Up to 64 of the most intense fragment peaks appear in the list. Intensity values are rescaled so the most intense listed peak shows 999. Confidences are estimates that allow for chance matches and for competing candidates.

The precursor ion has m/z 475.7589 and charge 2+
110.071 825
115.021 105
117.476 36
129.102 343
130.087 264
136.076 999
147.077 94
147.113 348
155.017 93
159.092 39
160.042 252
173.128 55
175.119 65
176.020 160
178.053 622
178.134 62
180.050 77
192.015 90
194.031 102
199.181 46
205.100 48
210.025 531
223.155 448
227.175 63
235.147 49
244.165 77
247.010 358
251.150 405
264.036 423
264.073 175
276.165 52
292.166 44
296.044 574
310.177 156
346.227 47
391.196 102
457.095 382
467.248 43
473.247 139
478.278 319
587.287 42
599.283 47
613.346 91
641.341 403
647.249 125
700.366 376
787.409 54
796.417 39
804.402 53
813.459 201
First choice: HLLNYYK (near certain)
Calculated monoisotopic mass: 949.5022 Da; Backbone bonds with an ion: 6 of 6
Peak identities:
- 147.113: y1
- 310.177: y2
- 473.247: y3
- 587.287: y4
- 700.366: y5
- 813.459: y6
- 251.150: b2
- 478.278: b4
- 641.341: b5
- 804.402: b6
- 129.102: y1-H2O
- 130.087: y1-NH3
- 292.166: y2-H2O
- 796.417: y6-NH3
- 346.227: b3-H2O
- 223.155: a2
- 613.346: a5
- 467.248: p-NH3²⁺
- 199.181: int. LL-CO
- 227.175: int. LL
- 391.196: int. LNY
- 110.071: immonium H
- 136.076: immonium Y

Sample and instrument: The sample originates from Homo sapiens. The study asks how the ubiquitin ligase adaptor SPOP modifies ZMYND8 in clear cell renal cell carcinoma and drives mTOR inhibitor resistance. For this dataset, tagged ZMYND8 was co-expressed with ubiquitin and SPOP in 293T cells and immunopurified (anti-HA or anti-Flag) to map ubiquitination sites. Recorded for this sample: strain: HEK293T; material: cell lysate immunoprecipitate; genotype: overexpression of tagged ZMYND8, ubiquitin and SPOP. Cleaved with trypsin. The mass spectrometer was LTQ Orbitrap Elite. Charge deconvolution was applied to those fragments whose charge was readable.